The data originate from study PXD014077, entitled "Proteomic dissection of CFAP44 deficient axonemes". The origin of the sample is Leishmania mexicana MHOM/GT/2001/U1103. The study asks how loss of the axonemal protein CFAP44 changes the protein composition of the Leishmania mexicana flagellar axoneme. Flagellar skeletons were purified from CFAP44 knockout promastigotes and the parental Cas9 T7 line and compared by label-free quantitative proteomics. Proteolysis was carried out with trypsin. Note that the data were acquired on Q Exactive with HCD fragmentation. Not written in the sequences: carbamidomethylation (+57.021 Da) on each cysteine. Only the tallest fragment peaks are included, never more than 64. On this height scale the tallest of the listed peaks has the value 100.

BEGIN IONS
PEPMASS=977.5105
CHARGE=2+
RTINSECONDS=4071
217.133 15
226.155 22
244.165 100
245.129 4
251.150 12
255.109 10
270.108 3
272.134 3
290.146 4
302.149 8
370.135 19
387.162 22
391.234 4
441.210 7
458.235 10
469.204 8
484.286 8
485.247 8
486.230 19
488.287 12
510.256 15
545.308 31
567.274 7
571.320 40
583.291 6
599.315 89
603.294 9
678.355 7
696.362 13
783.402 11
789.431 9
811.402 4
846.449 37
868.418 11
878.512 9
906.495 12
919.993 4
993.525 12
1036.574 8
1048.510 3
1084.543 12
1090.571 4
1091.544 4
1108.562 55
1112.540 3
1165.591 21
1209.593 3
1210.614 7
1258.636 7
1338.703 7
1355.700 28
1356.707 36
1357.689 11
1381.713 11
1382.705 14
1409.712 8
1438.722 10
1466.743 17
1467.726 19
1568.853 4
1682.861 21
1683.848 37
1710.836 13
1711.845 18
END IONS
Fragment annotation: 244.165: y2+ +PK, 391.234: y3+ +F, 488.287: y4+ +P, 545.308: y5+ +G, 789.431: y7+ +PF, 846.449: y8+ +G, 1048.510: y10+ +SD, 1258.636: y12+ +PL, 1355.700: y13+ +P, 678.355: y13++, 1682.861: y16+ +DVL, 919.993: y17++ +R, 272.134: b2+ +DR, 387.162: b3+ +D, 486.230: b4+ +V, 599.315: b5+ +L, 696.362: b6+ +P, 906.495: b8+ +PL, 993.525: b9+ +S, 1108.562: b10+ +D, 1165.591: b11+ +G, 583.291: b11++, 1409.712: b13+ +PF, 1466.743: b14+ +G, 1710.836: b16+ +PF, 226.155: y2-H2O+, 255.109: b2-NH3+, 370.135: b3-NH3+, 469.204: b4-NH3+, 1091.544: b10-NH3+, 458.235: a4+, 571.320: a5+, 878.512: a8+, 1381.713: a13+, 217.133: internal PF-CO, 245.129: internal PF, 270.108: internal DGP, 302.149: internal GPF, 484.286: internal RDVL, 510.256: internal PPLSD, 567.274: internal PPLSDG, 1356.707: y13+ 13C, 1382.705: a13+ 13C, 1711.845: b16+ 13C
Match: DRDVLPPLSDGPFGPFPK
Probability: 99%
PTMs: none | Molecular formula: C91H136N22O26 | Theoretical neutral mass: 1952.9996 Da | Error: +3.5 ppm | Explained intensity: 81% | Neutral mass: 1953.006 Da